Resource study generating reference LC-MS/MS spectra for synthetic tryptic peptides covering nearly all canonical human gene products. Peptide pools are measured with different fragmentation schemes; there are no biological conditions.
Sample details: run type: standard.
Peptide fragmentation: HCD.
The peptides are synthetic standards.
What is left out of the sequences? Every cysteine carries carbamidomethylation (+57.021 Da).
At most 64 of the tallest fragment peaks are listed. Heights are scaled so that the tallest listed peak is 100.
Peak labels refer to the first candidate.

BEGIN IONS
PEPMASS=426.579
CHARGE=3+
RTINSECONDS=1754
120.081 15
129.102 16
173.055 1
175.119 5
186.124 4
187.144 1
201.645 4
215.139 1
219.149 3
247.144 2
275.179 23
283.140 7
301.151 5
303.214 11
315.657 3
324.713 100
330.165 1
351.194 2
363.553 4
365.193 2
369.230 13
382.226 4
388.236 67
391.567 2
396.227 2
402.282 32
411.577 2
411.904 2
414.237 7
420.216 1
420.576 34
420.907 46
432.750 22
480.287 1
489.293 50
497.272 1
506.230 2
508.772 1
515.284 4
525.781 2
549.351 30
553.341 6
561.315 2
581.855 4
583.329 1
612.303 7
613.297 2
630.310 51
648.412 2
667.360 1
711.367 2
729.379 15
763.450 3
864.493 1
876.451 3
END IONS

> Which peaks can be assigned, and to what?
m/z 175.119: y1 +R
m/z 303.214: y2 +K
m/z 402.282: y3 +V
m/z 201.645: y3^2
m/z 549.351: y4 +F
m/z 275.179: y4^2
m/z 324.713: y5^2 +V
m/z 763.450: y6 +D
m/z 382.226: y6^2
m/z 864.493: y7 +T
m/z 432.750: y7^2
m/z 489.293: y8^2 +I
m/z 553.341: y9^2 +K
m/z 369.230: y9^3
m/z 581.855: y10^2 +G
m/z 388.236: y10^3
m/z 173.055: b2 +DG
m/z 301.151: b3 +K
m/z 414.237: b4 +I
m/z 515.284: b5 +T
m/z 630.310: b6 +D
m/z 315.657: b6^2
m/z 729.379: b7 +V
m/z 365.193: b7^2
m/z 876.451: b8 +F
m/z 480.287: y8-18^2
m/z 283.140: b3-18
m/z 396.227: b4-18
m/z 497.272: b5-18
m/z 612.303: b6-18
m/z 711.367: b7-18
m/z 420.576: parent-18^3
m/z 420.907: parent-17^3
m/z 186.124: internal GK
m/z 187.144: internal IT-28
m/z 215.139: internal IT
m/z 219.149: internal VF-28
m/z 247.144: internal VF
m/z 330.165: internal ITD
m/z 120.081: imm F

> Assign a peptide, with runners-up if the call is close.
DGKITDVFVKR
Confidence: 0.99